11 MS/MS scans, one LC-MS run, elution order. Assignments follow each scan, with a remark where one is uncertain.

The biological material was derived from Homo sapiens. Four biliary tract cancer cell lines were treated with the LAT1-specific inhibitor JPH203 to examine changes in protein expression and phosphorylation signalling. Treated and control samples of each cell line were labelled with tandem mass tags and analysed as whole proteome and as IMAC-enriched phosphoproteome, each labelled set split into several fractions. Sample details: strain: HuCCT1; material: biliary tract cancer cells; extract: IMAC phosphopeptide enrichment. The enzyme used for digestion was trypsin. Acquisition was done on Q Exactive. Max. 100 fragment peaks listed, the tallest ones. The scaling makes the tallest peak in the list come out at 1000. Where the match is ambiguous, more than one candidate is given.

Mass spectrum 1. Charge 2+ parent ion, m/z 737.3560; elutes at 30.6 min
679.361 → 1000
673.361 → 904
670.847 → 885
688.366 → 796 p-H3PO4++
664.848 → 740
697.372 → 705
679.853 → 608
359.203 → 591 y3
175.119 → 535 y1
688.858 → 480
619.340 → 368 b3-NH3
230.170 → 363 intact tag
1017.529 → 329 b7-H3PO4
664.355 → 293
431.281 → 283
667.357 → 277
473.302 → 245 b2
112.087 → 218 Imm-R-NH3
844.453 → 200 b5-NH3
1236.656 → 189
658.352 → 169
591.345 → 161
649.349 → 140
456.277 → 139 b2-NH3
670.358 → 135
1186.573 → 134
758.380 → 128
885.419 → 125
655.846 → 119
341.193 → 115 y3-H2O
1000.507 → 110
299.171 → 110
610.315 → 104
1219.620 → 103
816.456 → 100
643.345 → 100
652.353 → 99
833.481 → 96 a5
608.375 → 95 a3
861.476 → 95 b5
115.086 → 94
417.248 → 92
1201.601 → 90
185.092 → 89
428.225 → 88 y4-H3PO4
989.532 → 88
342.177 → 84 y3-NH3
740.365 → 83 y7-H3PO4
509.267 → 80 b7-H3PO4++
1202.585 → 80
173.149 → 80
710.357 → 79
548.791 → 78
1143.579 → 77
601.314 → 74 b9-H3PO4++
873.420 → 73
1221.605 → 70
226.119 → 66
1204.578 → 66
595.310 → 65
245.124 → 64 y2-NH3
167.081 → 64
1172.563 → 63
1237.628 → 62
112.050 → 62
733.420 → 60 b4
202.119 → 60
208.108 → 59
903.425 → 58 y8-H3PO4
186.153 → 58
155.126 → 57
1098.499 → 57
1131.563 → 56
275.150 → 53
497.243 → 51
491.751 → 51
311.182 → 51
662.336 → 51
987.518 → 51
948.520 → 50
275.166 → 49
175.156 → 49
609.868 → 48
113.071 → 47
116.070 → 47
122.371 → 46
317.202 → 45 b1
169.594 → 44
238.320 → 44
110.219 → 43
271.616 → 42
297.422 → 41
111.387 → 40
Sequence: [TMT6plex]-SRYPQSS[Phospho]PSR
Reliability: very high

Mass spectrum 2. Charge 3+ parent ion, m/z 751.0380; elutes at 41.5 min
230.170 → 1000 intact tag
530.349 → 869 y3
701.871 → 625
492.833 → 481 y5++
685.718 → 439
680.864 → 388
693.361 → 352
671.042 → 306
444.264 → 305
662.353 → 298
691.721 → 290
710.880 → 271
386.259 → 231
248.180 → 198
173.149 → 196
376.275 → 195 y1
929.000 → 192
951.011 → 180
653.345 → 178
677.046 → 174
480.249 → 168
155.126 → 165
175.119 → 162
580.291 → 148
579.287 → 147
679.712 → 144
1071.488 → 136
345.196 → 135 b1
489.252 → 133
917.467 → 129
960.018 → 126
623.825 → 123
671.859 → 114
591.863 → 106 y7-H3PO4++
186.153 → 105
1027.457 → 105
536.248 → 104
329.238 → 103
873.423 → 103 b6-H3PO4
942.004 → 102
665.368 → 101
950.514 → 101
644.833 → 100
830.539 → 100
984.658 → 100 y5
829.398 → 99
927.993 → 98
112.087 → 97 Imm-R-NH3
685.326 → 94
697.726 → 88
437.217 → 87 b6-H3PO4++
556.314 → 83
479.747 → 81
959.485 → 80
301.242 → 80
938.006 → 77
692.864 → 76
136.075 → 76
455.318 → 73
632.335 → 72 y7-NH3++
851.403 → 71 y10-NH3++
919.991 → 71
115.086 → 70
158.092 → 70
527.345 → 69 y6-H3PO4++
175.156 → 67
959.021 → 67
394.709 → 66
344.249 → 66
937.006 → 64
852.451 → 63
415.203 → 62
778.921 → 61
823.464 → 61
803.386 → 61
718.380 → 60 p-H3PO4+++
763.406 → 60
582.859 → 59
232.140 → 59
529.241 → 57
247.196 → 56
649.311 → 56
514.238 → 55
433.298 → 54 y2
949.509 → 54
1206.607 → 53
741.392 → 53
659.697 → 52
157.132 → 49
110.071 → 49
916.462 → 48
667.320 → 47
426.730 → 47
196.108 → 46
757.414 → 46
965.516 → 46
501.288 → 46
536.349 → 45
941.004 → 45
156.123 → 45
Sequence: [TMT6plex]-DTSRS[Phospho]DES[Phospho]PK[TMT6plex]PGK[TMT6plex]
Reliability: very low
Also possible: [TMT6plex]-DTS[Phospho]RSDES[Phospho]PK[TMT6plex]PGK[TMT6plex] (very low); [TMT6plex]-DT[Phospho]SRSDES[Phospho]PK[TMT6plex]PGK[TMT6plex] (very low)
The fragments leave the site open.

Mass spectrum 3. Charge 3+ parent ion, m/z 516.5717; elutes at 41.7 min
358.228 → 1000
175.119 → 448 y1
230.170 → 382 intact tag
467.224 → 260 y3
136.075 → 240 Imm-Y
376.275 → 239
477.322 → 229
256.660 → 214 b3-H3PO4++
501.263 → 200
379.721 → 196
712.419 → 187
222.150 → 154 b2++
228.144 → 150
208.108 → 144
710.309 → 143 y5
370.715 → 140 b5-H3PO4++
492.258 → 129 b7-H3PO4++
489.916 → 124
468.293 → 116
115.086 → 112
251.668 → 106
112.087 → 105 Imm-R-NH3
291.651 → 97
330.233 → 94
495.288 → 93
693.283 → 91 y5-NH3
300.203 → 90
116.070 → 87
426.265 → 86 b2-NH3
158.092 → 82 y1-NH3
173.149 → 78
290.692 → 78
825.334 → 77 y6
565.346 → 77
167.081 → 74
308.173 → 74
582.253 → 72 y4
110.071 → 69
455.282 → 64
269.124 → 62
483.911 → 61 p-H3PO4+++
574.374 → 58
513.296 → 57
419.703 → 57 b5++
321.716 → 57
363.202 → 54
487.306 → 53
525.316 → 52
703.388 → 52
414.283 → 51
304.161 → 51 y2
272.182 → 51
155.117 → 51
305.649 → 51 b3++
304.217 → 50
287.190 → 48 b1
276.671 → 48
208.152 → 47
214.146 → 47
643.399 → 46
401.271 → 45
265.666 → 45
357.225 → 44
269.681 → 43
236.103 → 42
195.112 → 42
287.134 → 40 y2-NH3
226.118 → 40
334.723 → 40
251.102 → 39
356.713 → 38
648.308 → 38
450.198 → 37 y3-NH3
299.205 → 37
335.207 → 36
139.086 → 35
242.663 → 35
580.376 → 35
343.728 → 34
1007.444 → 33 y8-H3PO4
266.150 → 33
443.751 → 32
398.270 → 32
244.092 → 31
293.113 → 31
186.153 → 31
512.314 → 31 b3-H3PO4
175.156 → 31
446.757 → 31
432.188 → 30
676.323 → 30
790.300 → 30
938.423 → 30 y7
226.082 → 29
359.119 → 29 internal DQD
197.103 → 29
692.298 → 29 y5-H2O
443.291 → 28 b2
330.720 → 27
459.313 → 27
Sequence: [TMT6plex]-GRS[Phospho]IDQDYER
Reliability: very high

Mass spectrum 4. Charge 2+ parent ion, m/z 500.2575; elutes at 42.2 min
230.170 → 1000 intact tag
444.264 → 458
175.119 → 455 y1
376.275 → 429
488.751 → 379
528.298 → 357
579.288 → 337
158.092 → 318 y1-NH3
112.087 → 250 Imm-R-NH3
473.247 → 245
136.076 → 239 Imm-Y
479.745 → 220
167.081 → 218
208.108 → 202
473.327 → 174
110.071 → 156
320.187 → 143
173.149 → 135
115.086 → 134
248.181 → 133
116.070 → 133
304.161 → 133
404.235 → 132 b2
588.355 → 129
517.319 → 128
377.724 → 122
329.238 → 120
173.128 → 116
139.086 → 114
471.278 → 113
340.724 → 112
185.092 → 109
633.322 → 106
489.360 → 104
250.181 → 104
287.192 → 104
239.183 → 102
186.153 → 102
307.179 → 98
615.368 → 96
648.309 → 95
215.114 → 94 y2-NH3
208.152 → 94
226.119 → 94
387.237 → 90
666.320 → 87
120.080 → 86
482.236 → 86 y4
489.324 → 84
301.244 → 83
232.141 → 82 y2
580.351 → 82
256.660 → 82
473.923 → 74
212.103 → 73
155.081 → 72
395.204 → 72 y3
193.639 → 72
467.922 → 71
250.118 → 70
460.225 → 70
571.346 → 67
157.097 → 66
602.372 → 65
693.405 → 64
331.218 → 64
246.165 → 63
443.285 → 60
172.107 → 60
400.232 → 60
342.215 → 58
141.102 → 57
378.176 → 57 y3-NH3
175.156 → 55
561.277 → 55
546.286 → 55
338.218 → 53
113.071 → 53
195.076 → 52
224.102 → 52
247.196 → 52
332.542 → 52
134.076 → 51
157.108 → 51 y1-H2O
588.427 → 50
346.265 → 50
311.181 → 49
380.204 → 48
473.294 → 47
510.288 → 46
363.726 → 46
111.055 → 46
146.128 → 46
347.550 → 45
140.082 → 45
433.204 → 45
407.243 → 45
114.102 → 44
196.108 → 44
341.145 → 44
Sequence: [TMT6plex]-SSNSYGR
Reliability: high

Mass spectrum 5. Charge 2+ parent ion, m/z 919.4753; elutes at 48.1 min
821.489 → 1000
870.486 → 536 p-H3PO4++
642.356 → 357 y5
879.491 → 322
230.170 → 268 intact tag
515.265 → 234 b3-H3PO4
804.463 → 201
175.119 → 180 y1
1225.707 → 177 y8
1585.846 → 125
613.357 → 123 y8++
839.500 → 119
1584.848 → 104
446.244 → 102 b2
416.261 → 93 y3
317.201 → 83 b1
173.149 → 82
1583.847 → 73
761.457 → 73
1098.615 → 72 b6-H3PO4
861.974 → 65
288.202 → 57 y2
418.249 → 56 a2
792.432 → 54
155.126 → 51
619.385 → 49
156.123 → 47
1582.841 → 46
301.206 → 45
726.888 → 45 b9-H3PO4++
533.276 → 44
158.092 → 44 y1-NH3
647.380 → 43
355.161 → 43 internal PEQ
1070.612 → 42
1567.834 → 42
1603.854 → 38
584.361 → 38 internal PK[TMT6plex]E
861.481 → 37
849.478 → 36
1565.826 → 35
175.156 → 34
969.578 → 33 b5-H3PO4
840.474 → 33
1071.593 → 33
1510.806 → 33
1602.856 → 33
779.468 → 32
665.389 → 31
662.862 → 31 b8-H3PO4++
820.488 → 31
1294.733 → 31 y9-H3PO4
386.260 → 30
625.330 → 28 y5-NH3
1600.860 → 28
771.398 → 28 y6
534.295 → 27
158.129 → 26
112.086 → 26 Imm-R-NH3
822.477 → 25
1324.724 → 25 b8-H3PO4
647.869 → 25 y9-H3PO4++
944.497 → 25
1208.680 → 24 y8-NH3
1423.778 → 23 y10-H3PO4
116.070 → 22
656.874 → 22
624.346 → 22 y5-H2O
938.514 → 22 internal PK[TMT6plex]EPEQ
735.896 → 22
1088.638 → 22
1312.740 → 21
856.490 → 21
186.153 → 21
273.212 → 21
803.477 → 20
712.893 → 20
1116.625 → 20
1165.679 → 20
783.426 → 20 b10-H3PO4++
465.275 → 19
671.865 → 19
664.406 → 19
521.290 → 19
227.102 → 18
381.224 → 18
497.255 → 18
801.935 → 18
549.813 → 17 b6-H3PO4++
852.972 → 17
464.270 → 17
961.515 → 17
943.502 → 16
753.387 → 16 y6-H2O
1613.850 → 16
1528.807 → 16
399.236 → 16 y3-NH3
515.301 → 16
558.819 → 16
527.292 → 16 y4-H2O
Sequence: [TMT6plex]-SES[Phospho]PK[TMT6plex]EPEQLR
Reliability: very high

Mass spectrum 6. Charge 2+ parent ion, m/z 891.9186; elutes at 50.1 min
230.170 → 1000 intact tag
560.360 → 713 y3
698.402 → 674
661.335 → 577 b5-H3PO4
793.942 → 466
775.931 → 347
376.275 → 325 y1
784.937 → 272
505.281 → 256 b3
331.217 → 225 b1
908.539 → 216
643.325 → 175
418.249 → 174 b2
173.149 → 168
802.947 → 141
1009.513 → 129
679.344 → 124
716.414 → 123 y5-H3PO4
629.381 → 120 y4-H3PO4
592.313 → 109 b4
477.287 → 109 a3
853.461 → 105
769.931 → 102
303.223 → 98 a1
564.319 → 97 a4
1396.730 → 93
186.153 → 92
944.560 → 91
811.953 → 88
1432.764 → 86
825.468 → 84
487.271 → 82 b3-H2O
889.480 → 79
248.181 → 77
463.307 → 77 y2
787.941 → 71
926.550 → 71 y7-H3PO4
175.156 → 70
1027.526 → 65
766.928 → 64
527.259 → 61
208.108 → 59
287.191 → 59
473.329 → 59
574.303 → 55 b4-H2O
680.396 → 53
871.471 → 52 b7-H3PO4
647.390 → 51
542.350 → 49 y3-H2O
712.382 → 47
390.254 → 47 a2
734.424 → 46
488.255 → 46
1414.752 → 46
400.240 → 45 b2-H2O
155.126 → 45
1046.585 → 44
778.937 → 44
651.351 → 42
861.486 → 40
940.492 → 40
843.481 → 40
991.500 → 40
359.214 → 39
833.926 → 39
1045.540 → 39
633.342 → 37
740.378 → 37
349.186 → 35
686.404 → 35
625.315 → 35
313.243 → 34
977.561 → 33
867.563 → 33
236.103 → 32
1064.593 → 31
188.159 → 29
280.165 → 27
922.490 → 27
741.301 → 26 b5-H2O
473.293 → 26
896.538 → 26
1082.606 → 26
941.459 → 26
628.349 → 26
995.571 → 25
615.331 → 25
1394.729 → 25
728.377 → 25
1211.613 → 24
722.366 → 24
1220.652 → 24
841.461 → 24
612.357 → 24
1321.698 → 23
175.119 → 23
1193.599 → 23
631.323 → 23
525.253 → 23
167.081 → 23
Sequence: [TMT6plex]-TSSSS[Phospho]PLSS[Phospho]PSK[TMT6plex]
Reliability: moderate
Also possible: [TMT6plex]-TSSSS[Phospho]PLS[Phospho]SPSK[TMT6plex] (very low)
The fragments leave the site open.

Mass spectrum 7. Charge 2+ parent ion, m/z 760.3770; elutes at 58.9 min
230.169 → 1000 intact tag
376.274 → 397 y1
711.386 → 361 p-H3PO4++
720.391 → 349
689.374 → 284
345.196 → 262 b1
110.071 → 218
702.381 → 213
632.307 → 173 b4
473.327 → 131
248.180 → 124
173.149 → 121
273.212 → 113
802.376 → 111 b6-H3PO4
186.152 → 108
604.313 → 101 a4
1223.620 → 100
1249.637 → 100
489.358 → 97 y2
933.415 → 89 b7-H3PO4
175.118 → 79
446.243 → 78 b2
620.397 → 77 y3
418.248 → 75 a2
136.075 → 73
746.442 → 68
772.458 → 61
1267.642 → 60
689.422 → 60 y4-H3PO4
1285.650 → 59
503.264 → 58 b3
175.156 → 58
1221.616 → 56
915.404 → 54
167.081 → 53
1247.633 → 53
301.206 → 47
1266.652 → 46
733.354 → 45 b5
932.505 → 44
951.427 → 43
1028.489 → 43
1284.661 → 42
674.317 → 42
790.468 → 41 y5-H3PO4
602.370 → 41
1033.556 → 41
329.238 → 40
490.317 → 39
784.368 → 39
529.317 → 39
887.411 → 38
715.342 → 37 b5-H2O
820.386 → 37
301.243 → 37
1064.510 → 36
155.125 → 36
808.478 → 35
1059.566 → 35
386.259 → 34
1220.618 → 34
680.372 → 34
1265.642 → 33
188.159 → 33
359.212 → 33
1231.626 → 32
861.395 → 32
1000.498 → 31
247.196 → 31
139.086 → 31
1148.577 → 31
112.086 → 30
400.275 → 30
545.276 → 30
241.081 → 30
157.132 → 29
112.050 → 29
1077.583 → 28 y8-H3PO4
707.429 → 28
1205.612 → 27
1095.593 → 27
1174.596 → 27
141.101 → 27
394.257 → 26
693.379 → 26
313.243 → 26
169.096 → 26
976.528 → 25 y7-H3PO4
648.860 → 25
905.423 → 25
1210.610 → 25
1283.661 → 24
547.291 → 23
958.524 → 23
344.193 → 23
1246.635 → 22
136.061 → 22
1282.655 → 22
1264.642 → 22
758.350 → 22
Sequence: [TMT6plex]-DTGETS[Phospho]MLK[TMT6plex]
Reliability: high
Also possible: [TMT6plex]-DTGET[Phospho]SMLK[TMT6plex] (very low)
The fragments leave the site open.

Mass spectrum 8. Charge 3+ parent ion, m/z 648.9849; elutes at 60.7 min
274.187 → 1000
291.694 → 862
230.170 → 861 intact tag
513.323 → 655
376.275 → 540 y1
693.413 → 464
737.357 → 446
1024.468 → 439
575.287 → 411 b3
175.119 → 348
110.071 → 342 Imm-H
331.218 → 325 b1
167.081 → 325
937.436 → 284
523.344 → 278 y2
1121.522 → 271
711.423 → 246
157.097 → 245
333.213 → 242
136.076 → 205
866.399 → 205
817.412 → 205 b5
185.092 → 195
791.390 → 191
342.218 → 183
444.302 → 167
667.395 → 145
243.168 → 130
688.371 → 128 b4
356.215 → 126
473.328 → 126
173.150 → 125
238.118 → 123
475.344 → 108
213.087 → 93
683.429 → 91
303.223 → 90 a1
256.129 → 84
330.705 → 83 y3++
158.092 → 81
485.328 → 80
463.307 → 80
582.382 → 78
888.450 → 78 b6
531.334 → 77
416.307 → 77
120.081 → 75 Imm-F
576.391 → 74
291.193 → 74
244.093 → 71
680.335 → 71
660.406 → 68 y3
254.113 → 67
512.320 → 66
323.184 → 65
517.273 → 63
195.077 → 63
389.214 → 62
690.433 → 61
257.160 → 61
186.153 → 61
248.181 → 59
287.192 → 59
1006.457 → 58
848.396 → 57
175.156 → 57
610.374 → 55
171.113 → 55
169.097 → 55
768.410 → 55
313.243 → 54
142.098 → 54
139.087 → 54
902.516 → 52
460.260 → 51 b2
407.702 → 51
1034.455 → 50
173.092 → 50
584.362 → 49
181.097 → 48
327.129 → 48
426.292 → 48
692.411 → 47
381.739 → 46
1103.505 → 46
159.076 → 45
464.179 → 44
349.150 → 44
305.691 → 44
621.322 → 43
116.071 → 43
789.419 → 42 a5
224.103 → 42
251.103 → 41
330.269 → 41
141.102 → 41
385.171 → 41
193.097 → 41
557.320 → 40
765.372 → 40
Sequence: [TMT6plex]-TEDLEATS[Phospho]EHFK[TMT6plex]
Reliability: low
Also possible: [TMT6plex]-TEDLEAT[Phospho]SEHFK[TMT6plex] (very low)
The fragments leave the site open.

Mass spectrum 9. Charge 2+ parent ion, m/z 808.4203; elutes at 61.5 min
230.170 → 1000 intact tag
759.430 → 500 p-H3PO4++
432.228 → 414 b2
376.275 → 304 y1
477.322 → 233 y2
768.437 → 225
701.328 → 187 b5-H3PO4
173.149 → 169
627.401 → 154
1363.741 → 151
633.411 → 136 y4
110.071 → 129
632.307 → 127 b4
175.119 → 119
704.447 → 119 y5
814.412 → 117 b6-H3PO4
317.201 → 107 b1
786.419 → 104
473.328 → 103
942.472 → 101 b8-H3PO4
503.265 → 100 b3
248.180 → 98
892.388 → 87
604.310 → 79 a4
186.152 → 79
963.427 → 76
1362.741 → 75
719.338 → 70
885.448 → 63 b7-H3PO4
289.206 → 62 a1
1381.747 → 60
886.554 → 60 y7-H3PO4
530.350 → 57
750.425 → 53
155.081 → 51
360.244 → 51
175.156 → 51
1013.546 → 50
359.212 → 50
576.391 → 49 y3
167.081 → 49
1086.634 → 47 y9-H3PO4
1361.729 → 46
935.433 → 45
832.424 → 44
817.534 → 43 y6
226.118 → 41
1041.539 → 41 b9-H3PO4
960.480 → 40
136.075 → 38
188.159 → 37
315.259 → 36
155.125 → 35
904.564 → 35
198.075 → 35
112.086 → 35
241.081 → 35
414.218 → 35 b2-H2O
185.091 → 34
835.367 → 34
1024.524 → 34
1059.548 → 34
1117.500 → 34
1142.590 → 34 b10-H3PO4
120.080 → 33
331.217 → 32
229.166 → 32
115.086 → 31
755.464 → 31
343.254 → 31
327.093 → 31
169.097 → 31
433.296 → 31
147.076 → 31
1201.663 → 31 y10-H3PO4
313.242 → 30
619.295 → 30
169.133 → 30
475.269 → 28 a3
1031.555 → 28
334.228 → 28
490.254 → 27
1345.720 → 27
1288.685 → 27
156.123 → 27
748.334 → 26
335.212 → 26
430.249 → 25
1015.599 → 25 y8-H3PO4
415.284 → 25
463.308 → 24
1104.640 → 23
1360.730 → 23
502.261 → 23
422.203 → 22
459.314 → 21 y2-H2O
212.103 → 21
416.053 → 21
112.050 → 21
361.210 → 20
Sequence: [TMT6plex]-SDAES[Phospho]LAGVTK[TMT6plex]
Reliability: very high

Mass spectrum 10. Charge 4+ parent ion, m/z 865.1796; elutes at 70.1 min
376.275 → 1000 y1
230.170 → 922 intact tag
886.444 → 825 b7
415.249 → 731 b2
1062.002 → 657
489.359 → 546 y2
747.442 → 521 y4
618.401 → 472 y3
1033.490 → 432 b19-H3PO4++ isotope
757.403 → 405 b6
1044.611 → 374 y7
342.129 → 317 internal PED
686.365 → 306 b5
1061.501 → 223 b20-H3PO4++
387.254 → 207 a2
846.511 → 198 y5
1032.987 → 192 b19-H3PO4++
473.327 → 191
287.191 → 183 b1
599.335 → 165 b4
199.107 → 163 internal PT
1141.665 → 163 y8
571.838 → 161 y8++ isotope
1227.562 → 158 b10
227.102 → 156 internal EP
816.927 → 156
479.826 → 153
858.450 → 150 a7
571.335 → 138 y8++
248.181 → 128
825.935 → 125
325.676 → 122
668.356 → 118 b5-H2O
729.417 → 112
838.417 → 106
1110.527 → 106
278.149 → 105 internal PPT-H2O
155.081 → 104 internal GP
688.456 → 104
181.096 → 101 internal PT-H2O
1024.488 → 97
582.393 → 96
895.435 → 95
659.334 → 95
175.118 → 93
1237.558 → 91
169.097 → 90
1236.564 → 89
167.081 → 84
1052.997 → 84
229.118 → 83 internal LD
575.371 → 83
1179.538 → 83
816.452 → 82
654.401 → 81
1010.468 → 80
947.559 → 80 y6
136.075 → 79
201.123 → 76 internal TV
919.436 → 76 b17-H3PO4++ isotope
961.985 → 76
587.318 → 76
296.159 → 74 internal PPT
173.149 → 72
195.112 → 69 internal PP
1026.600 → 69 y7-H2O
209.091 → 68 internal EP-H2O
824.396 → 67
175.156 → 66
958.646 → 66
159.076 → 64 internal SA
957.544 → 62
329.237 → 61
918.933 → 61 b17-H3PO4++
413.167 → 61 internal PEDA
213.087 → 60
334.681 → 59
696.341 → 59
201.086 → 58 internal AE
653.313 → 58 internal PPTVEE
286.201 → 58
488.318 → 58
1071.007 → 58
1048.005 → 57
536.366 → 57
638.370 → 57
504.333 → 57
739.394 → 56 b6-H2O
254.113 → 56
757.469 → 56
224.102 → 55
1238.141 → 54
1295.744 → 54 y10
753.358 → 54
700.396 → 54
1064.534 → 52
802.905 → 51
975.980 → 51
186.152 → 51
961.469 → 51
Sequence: [TMT6plex]-GQPSSAEPEDAAGS[Phospho]RQGLDGPPPTVEELK[TMT6plex]
Reliability: very high

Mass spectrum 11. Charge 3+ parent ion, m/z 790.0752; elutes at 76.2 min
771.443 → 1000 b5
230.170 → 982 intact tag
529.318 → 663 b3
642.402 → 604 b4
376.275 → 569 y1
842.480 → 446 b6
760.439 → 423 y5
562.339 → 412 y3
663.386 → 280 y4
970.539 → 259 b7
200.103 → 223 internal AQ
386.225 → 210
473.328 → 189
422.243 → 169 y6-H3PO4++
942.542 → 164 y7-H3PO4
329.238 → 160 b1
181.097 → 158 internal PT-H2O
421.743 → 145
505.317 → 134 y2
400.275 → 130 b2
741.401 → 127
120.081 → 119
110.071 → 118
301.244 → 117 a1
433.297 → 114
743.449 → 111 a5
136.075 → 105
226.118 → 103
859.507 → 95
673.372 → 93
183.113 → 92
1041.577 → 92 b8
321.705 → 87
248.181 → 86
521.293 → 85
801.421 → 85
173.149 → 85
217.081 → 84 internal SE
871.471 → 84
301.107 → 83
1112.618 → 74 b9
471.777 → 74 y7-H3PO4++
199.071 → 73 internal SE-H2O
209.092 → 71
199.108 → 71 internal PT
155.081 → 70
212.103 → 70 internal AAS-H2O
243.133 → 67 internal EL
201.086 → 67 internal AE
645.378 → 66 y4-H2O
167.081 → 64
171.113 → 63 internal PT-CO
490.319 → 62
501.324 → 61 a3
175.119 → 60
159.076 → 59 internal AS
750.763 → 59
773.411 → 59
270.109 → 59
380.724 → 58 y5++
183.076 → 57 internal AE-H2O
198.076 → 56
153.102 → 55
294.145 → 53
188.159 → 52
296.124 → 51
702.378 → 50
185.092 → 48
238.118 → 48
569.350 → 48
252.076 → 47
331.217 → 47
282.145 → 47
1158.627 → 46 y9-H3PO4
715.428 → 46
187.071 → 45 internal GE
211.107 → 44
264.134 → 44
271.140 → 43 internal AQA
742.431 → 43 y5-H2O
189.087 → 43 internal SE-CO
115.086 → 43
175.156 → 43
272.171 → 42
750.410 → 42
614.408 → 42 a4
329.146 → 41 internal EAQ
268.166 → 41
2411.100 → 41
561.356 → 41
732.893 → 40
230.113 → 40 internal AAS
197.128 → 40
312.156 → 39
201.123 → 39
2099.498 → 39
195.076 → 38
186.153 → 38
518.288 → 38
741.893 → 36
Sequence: [TMT6plex]-VAELEAQAASEVT[Phospho]PTGEK[TMT6plex]
Reliability: very high